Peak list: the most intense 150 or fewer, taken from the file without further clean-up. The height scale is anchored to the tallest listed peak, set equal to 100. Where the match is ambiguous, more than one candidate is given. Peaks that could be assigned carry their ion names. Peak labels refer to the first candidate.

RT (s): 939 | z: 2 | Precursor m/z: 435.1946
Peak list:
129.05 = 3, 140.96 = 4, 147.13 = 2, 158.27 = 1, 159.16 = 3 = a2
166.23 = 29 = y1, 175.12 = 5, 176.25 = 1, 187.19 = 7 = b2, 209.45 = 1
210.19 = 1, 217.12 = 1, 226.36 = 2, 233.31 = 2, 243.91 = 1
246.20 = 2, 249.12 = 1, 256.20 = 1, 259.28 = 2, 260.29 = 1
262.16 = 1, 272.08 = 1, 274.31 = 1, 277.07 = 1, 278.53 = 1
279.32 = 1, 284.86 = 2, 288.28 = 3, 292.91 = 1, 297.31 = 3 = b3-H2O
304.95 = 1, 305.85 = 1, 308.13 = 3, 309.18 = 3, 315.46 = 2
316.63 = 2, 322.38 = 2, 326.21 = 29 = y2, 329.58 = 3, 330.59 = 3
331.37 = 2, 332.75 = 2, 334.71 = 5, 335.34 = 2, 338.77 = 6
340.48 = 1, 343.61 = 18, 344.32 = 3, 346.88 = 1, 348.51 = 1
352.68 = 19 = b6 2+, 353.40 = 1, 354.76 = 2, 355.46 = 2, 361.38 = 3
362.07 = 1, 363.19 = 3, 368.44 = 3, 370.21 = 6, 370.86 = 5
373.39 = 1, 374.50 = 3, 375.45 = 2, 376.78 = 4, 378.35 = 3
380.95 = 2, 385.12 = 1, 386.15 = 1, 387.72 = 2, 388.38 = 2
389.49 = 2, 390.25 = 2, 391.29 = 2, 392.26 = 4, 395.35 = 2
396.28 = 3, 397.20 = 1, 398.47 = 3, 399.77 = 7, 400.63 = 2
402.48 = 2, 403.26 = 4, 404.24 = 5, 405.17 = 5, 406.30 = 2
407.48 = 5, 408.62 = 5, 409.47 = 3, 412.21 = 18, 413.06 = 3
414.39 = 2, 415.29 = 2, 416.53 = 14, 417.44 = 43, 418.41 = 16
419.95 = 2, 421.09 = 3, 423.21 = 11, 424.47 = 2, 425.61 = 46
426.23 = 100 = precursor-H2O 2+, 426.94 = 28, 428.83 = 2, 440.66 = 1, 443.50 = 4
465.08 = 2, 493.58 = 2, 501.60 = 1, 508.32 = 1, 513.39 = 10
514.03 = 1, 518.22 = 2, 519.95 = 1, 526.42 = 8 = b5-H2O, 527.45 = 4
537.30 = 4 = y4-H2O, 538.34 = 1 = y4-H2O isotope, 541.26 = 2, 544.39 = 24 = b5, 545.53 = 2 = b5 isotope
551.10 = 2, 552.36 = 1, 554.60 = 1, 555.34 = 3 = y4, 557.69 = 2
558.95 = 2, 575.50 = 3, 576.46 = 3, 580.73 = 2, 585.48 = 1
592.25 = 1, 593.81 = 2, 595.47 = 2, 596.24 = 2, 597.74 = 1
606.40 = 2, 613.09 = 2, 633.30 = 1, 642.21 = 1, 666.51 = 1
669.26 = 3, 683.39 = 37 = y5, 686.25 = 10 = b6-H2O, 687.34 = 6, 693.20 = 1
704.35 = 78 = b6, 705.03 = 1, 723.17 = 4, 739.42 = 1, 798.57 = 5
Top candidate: ADKQTC[Carbamidomethyl]F
How sure: 99%
PTMs: carbamidomethylation on C6 | Elemental formula: C36H56N10O13S | Monoisotopic mass: 868.3749 Da | Mass error: -0.3 ppm | Share of listed intensity explained: 42% | Backbone bonds with an ion: 4 of 6 | Source protein: AA1-like domain-containing protein (BN1708_007428, A0A0G4M056) | Measured neutral mass: 868.375 Da | Termini: one end was not made by the enzyme | Stretches of unproven order: A1-D2, Q4-T5

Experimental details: The origin of the sample is Verticillium longisporum. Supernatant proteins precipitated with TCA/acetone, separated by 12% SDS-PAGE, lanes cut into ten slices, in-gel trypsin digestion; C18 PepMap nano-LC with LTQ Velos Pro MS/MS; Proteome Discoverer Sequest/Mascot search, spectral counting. Recorded for this sample: strain: Vl43; material: culture supernatant (exoproteome); medium: simulated xylem medium; time: 4 days in test medium after 4 days pre-culture. Digestion enzyme: trypsin. Acquisition details: instrument LTQ Orbitrap Velos, fragmentation CID. Low-resolution MS/MS; allow 0.5 m/z on fragment masses.